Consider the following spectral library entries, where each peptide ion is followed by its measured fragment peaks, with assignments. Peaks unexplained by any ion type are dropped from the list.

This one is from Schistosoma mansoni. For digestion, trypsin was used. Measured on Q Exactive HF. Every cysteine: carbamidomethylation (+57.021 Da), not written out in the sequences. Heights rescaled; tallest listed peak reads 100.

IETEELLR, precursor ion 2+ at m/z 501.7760
84.04	5	imm(E-H2O)
86.10	100	imm(L/I)
102.06	7	imm(E)
158.09	3	y_1-NH3
175.12	17	y_1
203.10	3	int. ET-CO
213.09	1	int. ET-H2O
215.14	24	a_2
231.10	4	int. ET
243.13	13	b_2
271.18	2	y_2-NH3
288.20	7	y_2
326.17	1	b_3-H2O
342.13	1	int. ETE-H2O
360.14	4	int. ETE
401.29	8	y_3
473.22	1	b_4
530.33	16	y_4
641.36	2	y_5-H2O
659.37	13	y_5
742.41	2	y_6-H2O
743.39	2	y_6-NH3
760.42	77	y_6
871.45	17	y_7-H2O
889.46	29	y_7
ID confidence: 0.99